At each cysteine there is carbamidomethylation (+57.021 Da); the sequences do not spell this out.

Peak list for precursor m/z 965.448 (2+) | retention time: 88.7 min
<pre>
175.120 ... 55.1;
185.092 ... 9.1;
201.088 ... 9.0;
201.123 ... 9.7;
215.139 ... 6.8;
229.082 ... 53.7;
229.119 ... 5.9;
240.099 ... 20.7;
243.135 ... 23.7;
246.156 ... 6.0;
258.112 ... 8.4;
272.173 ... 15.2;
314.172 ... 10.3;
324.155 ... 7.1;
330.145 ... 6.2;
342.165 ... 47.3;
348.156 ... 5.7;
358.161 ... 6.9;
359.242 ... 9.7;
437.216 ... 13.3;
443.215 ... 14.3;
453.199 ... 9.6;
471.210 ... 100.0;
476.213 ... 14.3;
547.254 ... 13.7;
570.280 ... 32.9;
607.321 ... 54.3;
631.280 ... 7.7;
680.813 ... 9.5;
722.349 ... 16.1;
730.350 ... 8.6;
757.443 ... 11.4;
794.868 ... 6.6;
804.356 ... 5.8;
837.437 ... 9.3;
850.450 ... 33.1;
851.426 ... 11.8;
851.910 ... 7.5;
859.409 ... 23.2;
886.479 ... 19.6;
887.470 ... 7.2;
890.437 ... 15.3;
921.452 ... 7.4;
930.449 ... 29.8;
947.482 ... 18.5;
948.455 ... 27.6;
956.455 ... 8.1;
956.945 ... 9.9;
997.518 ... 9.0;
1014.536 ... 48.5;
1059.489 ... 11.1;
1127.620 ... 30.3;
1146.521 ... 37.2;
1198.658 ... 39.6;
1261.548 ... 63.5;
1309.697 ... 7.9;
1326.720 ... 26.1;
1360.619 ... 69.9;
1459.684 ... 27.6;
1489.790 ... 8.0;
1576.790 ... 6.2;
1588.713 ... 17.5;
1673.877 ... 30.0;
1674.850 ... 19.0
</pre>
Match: [Acetyl]-ADIEVVDSEAHDGIFDR - 85%
Mods: acetylation on the N-terminus | Intensity explained: 59% | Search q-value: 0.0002 | Protein match: Gelsolin-like domain-containing protein (A0A8R1WEF7) | Residues: 205-221 | Protein's organism: Bombyx mori | Observed mass: 1928.881 Da | Residues whose order the peaks leave open: A1-D2, G13-I14, F15-D16
Peak identities: 175.12 -> y1, 201.09 -> a2, 201.12 -> internal DI-CO, 215.14 -> internal IE-CO, 229.08 -> b2, 229.12 -> internal DI, 243.14 -> internal IE, 314.17 -> a3, 324.16 -> b3-H2O, 342.17 -> b3, 358.16 -> internal DIE, 437.22 -> y3, 443.22 -> a4, 453.20 -> b4-H2O, 471.21 -> b4, 570.28 -> b5, 607.32 -> y5, 631.28 -> y11²⁺, 680.81 -> y12²⁺, 722.35 -> y6, 730.35 -> y13²⁺, 794.87 -> y14²⁺, 859.41 -> y7, 930.45 -> y8, 1059.49 -> y9, 1146.52 -> y10, 1261.55 -> y11, 1360.62 -> y12, 1459.68 -> y13

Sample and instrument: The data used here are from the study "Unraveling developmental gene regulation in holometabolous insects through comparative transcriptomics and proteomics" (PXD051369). This sample is of Bombyx mori origin. Conditions of this sample: material: whole animal; time: pupa, day 3 post-pupation; stage: pupa. Digestion: trypsin. Instrument and fragmentation method: Orbitrap Exploris 480, HCD.